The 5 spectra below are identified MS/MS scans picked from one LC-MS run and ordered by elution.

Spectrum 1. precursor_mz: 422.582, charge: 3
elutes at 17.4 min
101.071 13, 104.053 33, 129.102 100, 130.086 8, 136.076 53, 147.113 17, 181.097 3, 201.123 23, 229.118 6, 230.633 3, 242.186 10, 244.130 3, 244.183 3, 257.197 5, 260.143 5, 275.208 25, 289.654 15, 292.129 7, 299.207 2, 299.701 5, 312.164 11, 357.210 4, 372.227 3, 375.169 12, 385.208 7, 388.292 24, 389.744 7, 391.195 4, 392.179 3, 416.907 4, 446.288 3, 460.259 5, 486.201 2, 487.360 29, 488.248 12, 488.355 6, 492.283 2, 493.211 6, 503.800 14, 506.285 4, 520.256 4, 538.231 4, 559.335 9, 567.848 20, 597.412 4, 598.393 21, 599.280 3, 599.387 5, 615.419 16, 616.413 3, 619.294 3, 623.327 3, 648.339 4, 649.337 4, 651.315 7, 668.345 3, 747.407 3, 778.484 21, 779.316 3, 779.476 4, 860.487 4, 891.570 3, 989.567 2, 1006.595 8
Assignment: MKDIYQVIKK
Estimated probability: 0.99
Close rivals: none
Explained intensity: 80% | Bond coverage: 9 of 9 | From protein: Large ribosomal subunit protein uL23 (rplW, B2UMT8) | Protein positions: 1-10 | Species: Akkermansia muciniphila
Assigned peaks:
101.071 13 [immonium Q], 104.053 33 [immonium M], 129.102 100 [y1-H2O], 130.086 8 [y1-NH3], 136.076 53 [immonium Y], 147.113 17 [y1], 181.097 3 [unassigned], 201.123 23 [internal DI-CO], 229.118 6 [internal DI], 230.633 3 [unassigned], 242.186 10 [internal IK], 244.130 3 [internal KD], 244.183 3 [y4(2+)], 257.197 5 [y2-H2O], 260.143 5 [b2], 275.208 25 [y2], 289.654 15 [unassigned], 292.129 7 [internal YQ], 299.207 2 [unassigned], 299.701 5 [y5-NH3(2+)], 312.164 11 [unassigned], 357.210 4 [internal KDI], 372.227 3 [unassigned], 375.169 12 [b3], 385.208 7 [unassigned], 388.292 24 [y3], 389.744 7 [y6(2+)], 391.195 4 [internal YQV], 392.179 3 [internal DIY], 416.907 4 [p-NH3(3+)], 446.288 3 [y7(2+)], 460.259 5 [unassigned], 486.201 2 [unassigned], 487.360 29 [y4], 488.248 12 [unassigned], 488.355 6 [unassigned], 492.283 2 [unassigned], 493.211 6 [unassigned], 503.800 14 [y8(2+)], 506.285 4 [unassigned], 520.256 4 [unassigned], 538.231 4 [unassigned], 559.335 9 [y9-NH3(2+)], 567.848 20 [y9(2+)], 597.412 4 [unassigned], 598.393 21 [y5-NH3], 599.280 3 [unassigned], 599.387 5 [unassigned], 615.419 16 [y5], 616.413 3 [unassigned], 619.294 3 [unassigned], 623.327 3 [a5], 648.339 4 [unassigned], 649.337 4 [unassigned], 651.315 7 [b5], 668.345 3 [unassigned], 747.407 3 [unassigned], 778.484 21 [y6], 779.316 3 [unassigned], 779.476 4 [unassigned], 860.487 4 [unassigned], 891.570 3 [y7], 989.567 2 [y8-NH3], 1006.595 8 [y8]

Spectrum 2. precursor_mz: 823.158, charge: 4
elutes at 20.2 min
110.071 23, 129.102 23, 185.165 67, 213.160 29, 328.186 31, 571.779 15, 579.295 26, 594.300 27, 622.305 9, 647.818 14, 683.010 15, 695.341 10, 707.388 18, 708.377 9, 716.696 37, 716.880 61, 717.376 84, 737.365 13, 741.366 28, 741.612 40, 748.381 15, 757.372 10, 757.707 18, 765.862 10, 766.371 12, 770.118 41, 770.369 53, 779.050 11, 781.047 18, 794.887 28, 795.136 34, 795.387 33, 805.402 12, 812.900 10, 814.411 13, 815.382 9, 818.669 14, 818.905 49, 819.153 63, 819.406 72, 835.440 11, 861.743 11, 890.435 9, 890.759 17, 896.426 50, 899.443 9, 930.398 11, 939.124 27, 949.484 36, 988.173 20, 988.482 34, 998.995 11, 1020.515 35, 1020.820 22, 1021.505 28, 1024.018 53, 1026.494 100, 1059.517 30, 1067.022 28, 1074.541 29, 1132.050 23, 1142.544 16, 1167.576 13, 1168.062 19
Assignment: IVDFKTDHADTPEQLREHHANQLNAYAR
Estimated probability: 0.99
Close rivals: none
Explained intensity: 73% | Bond coverage: 16 of 27 | From protein: DNA 3'-5' helicase (Amuc_1561, B2ULJ5) | Protein positions: 998-1025 | Species: Akkermansia muciniphila
Assigned peaks:
110.071 23 [immonium H], 129.102 23 [unassigned], 185.165 67 [a2], 213.160 29 [b2], 328.186 31 [b3], 571.779 15 [b10(2+)], 579.295 26 [y10(2+)], 594.300 27 [y5], 622.305 9 [b11(2+)], 647.818 14 [y11(2+)], 683.010 15 [y17(3+)], 695.341 10 [unassigned], 707.388 18 [y6], 708.377 9 [unassigned], 716.696 37 [y18(3+)], 716.880 61 [unassigned], 717.376 84 [unassigned], 737.365 13 [unassigned], 741.366 28 [y25(4+)], 741.612 40 [y25(4+) isotope], 748.381 15 [unassigned], 757.372 10 [b19(3+)], 757.707 18 [b19(3+) isotope], 765.862 10 [unassigned], 766.371 12 [unassigned], 770.118 41 [y26(4+)], 770.369 53 [y26(4+) isotope], 779.050 11 [unassigned], 781.047 18 [b20(3+)], 794.887 28 [y27(4+)], 795.136 34 [y27(4+) isotope], 795.387 33 [y27(4+) 2nd isotope], 805.402 12 [unassigned], 812.900 10 [unassigned], 814.411 13 [unassigned], 815.382 9 [unassigned], 818.669 14 [unassigned], 818.905 49 [p-NH3(4+)], 819.153 63 [p-NH3(4+) isotope], 819.406 72 [p-NH3(4+) 2nd isotope], 835.440 11 [y7], 861.743 11 [b22(3+)], 890.435 9 [unassigned], 890.759 17 [unassigned], 896.426 50 [y23(3+)], 899.443 9 [b23(3+)], 930.398 11 [unassigned], 939.124 27 [y24(3+)], 949.484 36 [y8], 988.173 20 [unassigned], 988.482 34 [unassigned], 998.995 11 [unassigned], 1020.515 35 [y9], 1020.820 22 [unassigned], 1021.505 28 [unassigned], 1024.018 53 [y17(2+)], 1026.494 100 [y26(3+)], 1059.517 30 [y27(3+)], 1067.022 28 [b18(2+)], 1074.541 29 [y18(2+)], 1132.050 23 [y19(2+)], 1142.544 16 [b10], 1167.576 13 [y20(2+)], 1168.062 19 [unassigned]

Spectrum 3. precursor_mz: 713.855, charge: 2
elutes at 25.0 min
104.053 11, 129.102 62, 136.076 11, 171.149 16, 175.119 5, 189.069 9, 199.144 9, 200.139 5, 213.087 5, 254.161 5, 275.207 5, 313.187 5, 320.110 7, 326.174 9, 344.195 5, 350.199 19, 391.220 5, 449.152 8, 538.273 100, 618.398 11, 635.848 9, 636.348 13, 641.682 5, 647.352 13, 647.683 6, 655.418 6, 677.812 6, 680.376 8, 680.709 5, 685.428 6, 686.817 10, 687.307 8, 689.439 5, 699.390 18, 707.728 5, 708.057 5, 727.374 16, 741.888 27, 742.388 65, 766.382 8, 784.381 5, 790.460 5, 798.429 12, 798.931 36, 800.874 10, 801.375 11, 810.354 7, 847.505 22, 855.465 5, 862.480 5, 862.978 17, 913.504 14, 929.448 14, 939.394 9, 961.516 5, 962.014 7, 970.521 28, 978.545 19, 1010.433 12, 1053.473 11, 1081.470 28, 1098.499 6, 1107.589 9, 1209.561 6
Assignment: MGMEMGTAPFVKK
Estimated probability: 0.90
Close rivals: none
Explained intensity: 20% | Bond coverage: 7 of 12 | From protein: Glycosyl transferase family 51 (Amuc_2122, B2UPQ3) | Protein positions: 476-488 | Species: Akkermansia muciniphila
Assigned peaks:
104.053 11 [immonium M], 129.102 62 [y1-H2O], 136.076 11 [unassigned], 171.149 16 [unassigned], 175.119 5 [unassigned], 189.069 9 [b2], 199.144 9 [unassigned], 200.139 5 [unassigned], 213.087 5 [unassigned], 254.161 5 [unassigned], 275.207 5 [y2], 313.187 5 [unassigned], 320.110 7 [b3], 326.174 9 [unassigned], 344.195 5 [unassigned], 350.199 19 [unassigned], 391.220 5 [unassigned], 449.152 8 [b4], 538.273 100 [unassigned], 618.398 11 [y5], 635.848 9 [unassigned], 636.348 13 [unassigned], 641.682 5 [unassigned], 647.352 13 [unassigned], 647.683 6 [unassigned], 655.418 6 [unassigned], 677.812 6 [unassigned], 680.376 8 [unassigned], 680.709 5 [unassigned], 685.428 6 [unassigned], 686.817 10 [unassigned], 687.307 8 [unassigned], 689.439 5 [y6], 699.390 18 [unassigned], 707.728 5 [unassigned], 708.057 5 [unassigned], 727.374 16 [unassigned], 741.888 27 [unassigned], 742.388 65 [unassigned], 766.382 8 [unassigned], 784.381 5 [unassigned], 790.460 5 [unassigned], 798.429 12 [unassigned], 798.931 36 [unassigned], 800.874 10 [unassigned], 801.375 11 [unassigned], 810.354 7 [unassigned], 847.505 22 [y8], 855.465 5 [unassigned], 862.480 5 [unassigned], 862.978 17 [unassigned], 913.504 14 [unassigned], 929.448 14 [unassigned], 939.394 9 [unassigned], 961.516 5 [y9-NH3], 962.014 7 [unassigned], 970.521 28 [unassigned], 978.545 19 [y9], 1010.433 12 [unassigned], 1053.473 11 [unassigned], 1081.470 28 [unassigned], 1098.499 6 [unassigned], 1107.589 9 [y10], 1209.561 6 [unassigned]

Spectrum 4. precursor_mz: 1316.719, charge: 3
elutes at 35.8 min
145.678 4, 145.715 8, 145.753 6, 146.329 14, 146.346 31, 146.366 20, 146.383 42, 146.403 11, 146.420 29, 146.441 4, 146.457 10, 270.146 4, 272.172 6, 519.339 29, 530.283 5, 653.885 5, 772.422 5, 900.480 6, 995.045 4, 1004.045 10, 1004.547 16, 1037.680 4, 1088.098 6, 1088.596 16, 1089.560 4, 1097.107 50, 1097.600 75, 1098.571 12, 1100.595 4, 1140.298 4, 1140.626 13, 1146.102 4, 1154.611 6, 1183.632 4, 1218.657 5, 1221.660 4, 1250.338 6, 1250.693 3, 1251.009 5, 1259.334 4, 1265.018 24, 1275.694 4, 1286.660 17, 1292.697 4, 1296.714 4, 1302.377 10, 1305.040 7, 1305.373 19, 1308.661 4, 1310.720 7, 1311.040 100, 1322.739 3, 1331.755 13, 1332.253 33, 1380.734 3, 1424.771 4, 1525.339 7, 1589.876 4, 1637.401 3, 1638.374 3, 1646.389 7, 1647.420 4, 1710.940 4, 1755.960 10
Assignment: VTSLEKNQTVADIIKDSVPSGMSIQPGDRVQLLRPR
Estimated probability: 0.90
Close rivals: none
Explained intensity: 57% | Bond coverage: 12 of 35 | From protein: Uncharacterized protein (Amuc_1230, B2URH0) | Protein positions: 232-267 | Species: Akkermansia muciniphila
Assigned peaks:
145.678 4 [unassigned], 145.715 8 [unassigned], 145.753 6 [unassigned], 146.329 14 [unassigned], 146.346 31 [unassigned], 146.366 20 [unassigned], 146.383 42 [unassigned], 146.403 11 [unassigned], 146.420 29 [unassigned], 146.441 4 [unassigned], 146.457 10 [unassigned], 270.146 4 [b3-H2O], 272.172 6 [y2], 519.339 29 [y8(2+)], 530.283 5 [b5], 653.885 5 [y11(2+)], 772.422 5 [b7], 900.480 6 [b8], 995.045 4 [y18-H2O(2+)], 1004.045 10 [y18(2+)], 1004.547 16 [y18(2+) isotope], 1037.680 4 [y8], 1088.098 6 [y20-H2O(2+)], 1088.596 16 [y20-NH3(2+)], 1089.560 4 [unassigned], 1097.107 50 [y20(2+)], 1097.600 75 [y20(2+) isotope], 1098.571 12 [unassigned], 1100.595 4 [b10], 1140.298 4 [unassigned], 1140.626 13 [unassigned], 1146.102 4 [y21-NH3(2+)], 1154.611 6 [y21(2+)], 1183.632 4 [unassigned], 1218.657 5 [y22(2+)], 1221.660 4 [unassigned], 1250.338 6 [unassigned], 1250.693 3 [unassigned], 1251.009 5 [unassigned], 1259.334 4 [unassigned], 1265.018 24 [unassigned], 1275.694 4 [unassigned], 1286.660 17 [b12], 1292.697 4 [unassigned], 1296.714 4 [unassigned], 1302.377 10 [unassigned], 1305.040 7 [unassigned], 1305.373 19 [unassigned], 1308.661 4 [unassigned], 1310.720 7 [p-H2O(3+)], 1311.040 100 [p-NH3(3+)], 1322.739 3 [y24-H2O(2+)], 1331.755 13 [y24(2+)], 1332.253 33 [y24(2+) isotope], 1380.734 3 [y25-NH3(2+)], 1424.771 4 [y26(2+)], 1525.339 7 [unassigned], 1589.876 4 [unassigned], 1637.401 3 [y30-NH3(2+)], 1638.374 3 [unassigned], 1646.389 7 [unassigned], 1647.420 4 [unassigned], 1710.940 4 [unassigned], 1755.960 10 [b16]

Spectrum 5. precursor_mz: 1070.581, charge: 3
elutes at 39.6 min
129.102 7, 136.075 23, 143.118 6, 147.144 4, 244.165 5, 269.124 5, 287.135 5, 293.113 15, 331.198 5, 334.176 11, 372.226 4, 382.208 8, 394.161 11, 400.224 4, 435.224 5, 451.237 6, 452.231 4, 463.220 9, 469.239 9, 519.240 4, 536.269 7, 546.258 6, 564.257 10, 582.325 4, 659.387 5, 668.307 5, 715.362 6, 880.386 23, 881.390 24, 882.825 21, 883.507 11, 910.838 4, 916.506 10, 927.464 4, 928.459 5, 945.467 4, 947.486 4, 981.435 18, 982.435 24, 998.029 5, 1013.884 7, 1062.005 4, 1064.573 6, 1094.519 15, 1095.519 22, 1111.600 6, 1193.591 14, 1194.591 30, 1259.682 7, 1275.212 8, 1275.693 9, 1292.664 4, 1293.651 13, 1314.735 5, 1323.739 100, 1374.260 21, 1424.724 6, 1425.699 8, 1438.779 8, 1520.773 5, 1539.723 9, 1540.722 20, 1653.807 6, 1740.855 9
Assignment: GIYETPGGTILLAAHRDIETITIDREVQK
Estimated probability: 0.90
Close rivals: none
Explained intensity: 36% | Bond coverage: 8 of 28 | From protein: Argininosuccinate synthase (argG, B2UP27) | Protein positions: 297-325 | Species: Akkermansia muciniphila
Assigned peaks:
129.102 7 [y1-H2O], 136.075 23 [immonium Y], 143.118 6 [a2], 147.144 4 [unassigned], 244.165 5 [unassigned], 269.124 5 [unassigned], 287.135 5 [unassigned], 293.113 15 [unassigned], 331.198 5 [unassigned], 334.176 11 [b3], 372.226 4 [unassigned], 382.208 8 [unassigned], 394.161 11 [internal YET], 400.224 4 [unassigned], 435.224 5 [a4], 451.237 6 [unassigned], 452.231 4 [unassigned], 463.220 9 [b4], 469.239 9 [unassigned], 519.240 4 [unassigned], 536.269 7 [unassigned], 546.258 6 [b5-H2O], 564.257 10 [unassigned], 582.325 4 [unassigned], 659.387 5 [y5], 668.307 5 [unassigned], 715.362 6 [unassigned], 880.386 23 [unassigned], 881.390 24 [unassigned], 882.825 21 [unassigned], 883.507 11 [unassigned], 910.838 4 [unassigned], 916.506 10 [unassigned], 927.464 4 [unassigned], 928.459 5 [unassigned], 945.467 4 [unassigned], 947.486 4 [unassigned], 981.435 18 [unassigned], 982.435 24 [unassigned], 998.029 5 [y17(2+)], 1013.884 7 [y27(3+)], 1062.005 4 [unassigned], 1064.573 6 [p-H2O(3+)], 1094.519 15 [unassigned], 1095.519 22 [unassigned], 1111.600 6 [b21(2+)], 1193.591 14 [unassigned], 1194.591 30 [unassigned], 1259.682 7 [unassigned], 1275.212 8 [y23(2+)], 1275.693 9 [unassigned], 1292.664 4 [unassigned], 1293.651 13 [unassigned], 1314.735 5 [y24-H2O(2+)], 1323.739 100 [y24(2+)], 1374.260 21 [y25(2+)], 1424.724 6 [unassigned], 1425.699 8 [unassigned], 1438.779 8 [y26(2+)], 1520.773 5 [unassigned], 1539.723 9 [unassigned], 1540.722 20 [unassigned], 1653.807 6 [unassigned], 1740.855 9 [unassigned]

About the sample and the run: The sample was taken from Akkermansia muciniphila ATCC BAA-835. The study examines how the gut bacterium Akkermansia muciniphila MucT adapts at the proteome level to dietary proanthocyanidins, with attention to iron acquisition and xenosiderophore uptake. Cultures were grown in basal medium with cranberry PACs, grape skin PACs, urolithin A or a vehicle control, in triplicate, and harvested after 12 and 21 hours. Sample conditions: strain: MucT (ATCC BAA-835); material: cells; medium: basal medium; treatment: vehicle control; time: 12 h. Digestion of the proteins employed trypsin. The fragmentation method was HCD, and the measurements were made on Orbitrap Exploris 480.